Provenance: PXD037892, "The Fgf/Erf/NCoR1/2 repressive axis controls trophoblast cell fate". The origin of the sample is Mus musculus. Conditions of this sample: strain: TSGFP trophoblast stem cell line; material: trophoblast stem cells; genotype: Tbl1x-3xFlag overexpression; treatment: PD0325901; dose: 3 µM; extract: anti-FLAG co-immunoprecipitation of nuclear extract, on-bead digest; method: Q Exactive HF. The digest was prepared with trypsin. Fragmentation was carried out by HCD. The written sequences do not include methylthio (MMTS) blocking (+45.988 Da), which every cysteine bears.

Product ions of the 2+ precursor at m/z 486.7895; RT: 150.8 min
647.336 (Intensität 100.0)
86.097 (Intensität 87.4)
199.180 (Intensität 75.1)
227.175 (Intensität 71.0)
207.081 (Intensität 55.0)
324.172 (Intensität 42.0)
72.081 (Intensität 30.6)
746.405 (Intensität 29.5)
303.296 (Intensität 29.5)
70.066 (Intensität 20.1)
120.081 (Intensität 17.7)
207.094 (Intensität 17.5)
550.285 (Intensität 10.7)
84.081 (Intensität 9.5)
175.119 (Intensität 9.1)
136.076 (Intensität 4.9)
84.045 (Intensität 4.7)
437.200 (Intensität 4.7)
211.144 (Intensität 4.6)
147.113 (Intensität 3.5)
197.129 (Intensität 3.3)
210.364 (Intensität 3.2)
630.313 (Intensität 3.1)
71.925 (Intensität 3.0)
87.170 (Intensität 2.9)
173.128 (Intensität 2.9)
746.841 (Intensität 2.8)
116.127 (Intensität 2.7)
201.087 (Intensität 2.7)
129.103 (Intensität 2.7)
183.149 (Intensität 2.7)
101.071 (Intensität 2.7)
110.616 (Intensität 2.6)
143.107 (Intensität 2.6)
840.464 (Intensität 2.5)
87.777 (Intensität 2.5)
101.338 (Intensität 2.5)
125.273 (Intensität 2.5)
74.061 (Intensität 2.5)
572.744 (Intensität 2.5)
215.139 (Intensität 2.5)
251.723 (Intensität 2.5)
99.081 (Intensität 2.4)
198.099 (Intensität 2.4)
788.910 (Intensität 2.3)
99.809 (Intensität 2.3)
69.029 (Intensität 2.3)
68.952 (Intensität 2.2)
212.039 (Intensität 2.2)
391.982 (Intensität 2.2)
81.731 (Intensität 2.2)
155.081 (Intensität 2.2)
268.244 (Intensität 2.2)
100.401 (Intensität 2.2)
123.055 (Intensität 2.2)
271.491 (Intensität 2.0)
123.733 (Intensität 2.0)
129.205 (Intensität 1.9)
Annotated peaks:
y1 175.12
y3 437.20
y4 550.29
y5 647.34
y5(2+) 324.17
y6 746.41
b2 227.18
y5-17 630.31
a2 199.18
internal PL-28 183.15
internal VP 197.13
internal PL 211.14
P immonium 70.07
V immonium 72.08
L/I immonium 86.10
Hits:
  LIVPLLCR (probable, 95%)
Formula: C44H81N11O9S2; Theoretical neutral mass: 971.5660 Da; Matched intensity: 68%; Bonds covered: 5 of 7; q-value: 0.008; Protein: S1 RNA-binding domain-containing protein 1 (Srbd1, Q497V5); Residues: 491-498; Organism: Mus musculus; Order not fixed by the main ion series: L6-C7